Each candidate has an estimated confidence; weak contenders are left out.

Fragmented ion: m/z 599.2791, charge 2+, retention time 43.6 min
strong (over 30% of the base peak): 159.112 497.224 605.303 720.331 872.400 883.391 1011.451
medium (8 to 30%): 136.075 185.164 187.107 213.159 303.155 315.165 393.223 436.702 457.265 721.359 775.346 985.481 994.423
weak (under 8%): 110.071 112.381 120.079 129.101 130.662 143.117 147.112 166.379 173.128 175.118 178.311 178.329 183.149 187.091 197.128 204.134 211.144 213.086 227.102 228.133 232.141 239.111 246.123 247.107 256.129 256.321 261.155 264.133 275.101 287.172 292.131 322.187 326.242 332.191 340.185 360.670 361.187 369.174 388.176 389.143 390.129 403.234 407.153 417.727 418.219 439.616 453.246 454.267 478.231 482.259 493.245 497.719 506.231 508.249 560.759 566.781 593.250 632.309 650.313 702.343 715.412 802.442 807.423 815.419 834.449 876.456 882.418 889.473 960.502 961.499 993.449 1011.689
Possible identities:
- SVQYDPDAFR (secure, 99%)
Theoretical neutral mass: 1196.5462 Da; Error: -2.1 ppm; Share of listed intensity explained: 62%; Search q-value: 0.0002; Neutral mass: 1196.544 Da; Cleavage: one end was not made by the enzyme; Residues whose order the peaks leave open: S1-V2
Matched peaks:
y1	175.118
y2	322.187
y3	393.223
y4	508.249
y5	605.303
y5(2+)	303.155
y6	720.331
y6(2+)	360.670
y7	883.391
y8	1011.451
y8(2+)	506.231
b2	187.107
b3	315.165
b4	478.231
b5	593.250
y8-H2O	993.449
y8-NH3	994.423
y8-H2O(2+)	497.224
y8-NH3(2+)	497.719
a2	159.112
a3	287.172
internal-DP	213.086
internal-VQ	228.133
internal-QY-CO	264.133
internal-QY	292.131
internal-QYD	407.153
imm(F)	120.079
imm(Y)	136.075

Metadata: Species in the dataset: Yarrowia lipolytica and Rhodotorula toruloides. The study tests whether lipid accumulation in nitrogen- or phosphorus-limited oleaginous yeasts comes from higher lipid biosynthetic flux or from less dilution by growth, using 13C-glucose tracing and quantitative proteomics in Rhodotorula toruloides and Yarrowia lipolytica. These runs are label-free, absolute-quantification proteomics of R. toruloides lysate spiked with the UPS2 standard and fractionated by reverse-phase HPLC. Conditions of this sample: strain: IFO0880; material: cells; method: label-free data-dependent acquisition, Orbitrap Fusion Lumos. Digestion: trypsin. The spectra were recorded with HCD fragmentation.